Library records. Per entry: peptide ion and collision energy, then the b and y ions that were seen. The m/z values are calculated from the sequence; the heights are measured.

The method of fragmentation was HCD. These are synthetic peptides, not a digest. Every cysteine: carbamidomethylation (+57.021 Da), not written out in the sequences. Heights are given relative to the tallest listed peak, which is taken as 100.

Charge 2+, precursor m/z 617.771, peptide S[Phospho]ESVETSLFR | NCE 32
752.39 : 100 = y6
623.35 : 47 = y5
851.46 : 30 = y7
938.49 : 20 = y8
522.30 : 18 = y4
175.12 : 16 = y1
322.19 : 11 = y2
297.05 : 8 = b2
435.27 : 6 = y3
384.08 : 5 = b3

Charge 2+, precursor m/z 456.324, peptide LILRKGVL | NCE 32
685.47 : 100 = y6
399.78 : 30 = y7^2
798.56 : 29 = y7
572.39 : 16 = y5
227.18 : 14 = b2
681.48 : 9 = b6
780.55 : 9 = b7
132.10 : 8 = y1
343.24 : 8 = y6^2
390.78 : 8 = b7^2
624.46 : 6 = b5
416.29 : 5 = y4
341.24 : 4 = b6^2
496.36 : 3 = b4
231.17 : 2 = y2

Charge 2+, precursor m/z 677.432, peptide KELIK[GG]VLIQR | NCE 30
870.55 : 100 = y6
1096.72 : 79 = y8
983.64 : 55 = y7
628.41 : 54 = y5
1225.76 : 39 = y9
529.35 : 34 = y4
416.26 : 29 = y3
175.12 : 24 = y1
371.23 : 23 = b3
303.18 : 19 = y2
484.31 : 19 = b4
548.86 : 17 = y8^2
726.45 : 17 = b5
258.14 : 16 = b2
825.52 : 14 = b6
1051.69 : 14 = b8
938.60 : 11 = b7
492.32 : 8 = y7^2
613.39 : 7 = y9^2
1179.75 : 5 = b9
435.78 : 4 = y6^2

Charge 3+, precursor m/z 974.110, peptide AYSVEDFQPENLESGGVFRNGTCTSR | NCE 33
990.96 : 100 = y18^2
235.11 : 30 = b2
322.14 : 28 = b3
1128.53 : 23 = y20^2
699.83 : 21 = y13^2
175.12 : 16 = y1
1054.99 : 16 = y19^2
1186.04 : 13 = y21^2
877.92 : 11 = y16^2
1250.56 : 11 = y22^2
795.34 : 10 = y7
681.30 : 7 = y6
550.25 : 6 = b5
942.44 : 6 = y17^2
1120.52 : 6 = b20^2
262.15 : 5 = y2
820.89 : 5 = y15^2
656.31 : 4 = y12^2
665.28 : 4 = b6
764.35 : 4 = y14^2
1343.61 : 4 = y24^2
421.21 : 3 = b4
523.23 : 3 = y4
363.20 : 2 = y3
1300.10 : 2 = y23^2

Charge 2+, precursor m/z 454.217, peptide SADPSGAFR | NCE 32
634.33 : 100 = y6
537.28 : 50 = y5
159.08 : 37 = b2
317.67 : 27 = y6^2
450.25 : 20 = y4
749.36 : 15 = y7
274.10 : 14 = b3
175.12 : 11 = y1
322.19 : 4 = y2
393.22 : 3 = y3
375.18 : 2 = y7^2

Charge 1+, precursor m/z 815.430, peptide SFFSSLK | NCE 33
235.11 : 100 = b2
434.26 : 65 = y4
382.18 : 61 = b3
581.33 : 60 = y5
347.23 : 50 = y3
260.20 : 42 = y2
147.11 : 35 = y1
469.21 : 17 = b4
556.24 : 11 = b5
669.32 : 8 = b6
728.40 : 5 = y6

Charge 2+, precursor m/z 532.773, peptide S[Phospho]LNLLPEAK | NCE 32
444.25 : 100 = y4
557.33 : 43 = y5
670.41 : 43 = y6
218.15 : 29 = y2
784.46 : 28 = y7
147.11 : 14 = y1
395.13 : 10 = b3
281.09 : 4 = b2
508.22 : 4 = b4
347.19 : 3 = y3
897.54 : 2 = y8
392.73 : 1 = y7^2

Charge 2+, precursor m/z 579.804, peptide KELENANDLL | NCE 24
914.42 : 100 = b8
457.71 : 67 = b8^2
1027.51 : 34 = b9
132.10 : 29 = y1
500.27 : 24 = b4
245.19 : 14 = y2
514.26 : 11 = b9^2
685.35 : 9 = b6
371.23 : 8 = b3
614.31 : 6 = b5
799.39 : 6 = b7
400.20 : 4 = b7^2
258.14 : 2 = b2
360.21 : 2 = y3
474.26 : 2 = y4
659.34 : 2 = y6
545.29 : 1 = y5

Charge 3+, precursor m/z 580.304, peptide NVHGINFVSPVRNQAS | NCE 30
858.44 : 100 = y8
782.39 : 93 = b7
771.41 : 73 = y7
635.33 : 32 = b6
386.21 : 23 = y7^2
391.70 : 15 = b7^2
881.46 : 12 = b8
781.91 : 11 = b14^2
521.28 : 10 = b5
351.18 : 9 = b3
106.05 : 8 = y1
484.75 : 8 = b9^2
666.36 : 8 = y12^2
429.73 : 7 = y8^2
575.29 : 7 = y5
408.20 : 6 = b4
674.36 : 6 = y6
817.43 : 5 = b15^2
441.24 : 4 = b8^2
957.51 : 4 = y9
968.49 : 4 = b9
177.09 : 3 = y2
318.17 : 3 = b6^2
214.12 : 2 = b2
717.88 : 2 = b13^2
763.40 : 1 = y14^2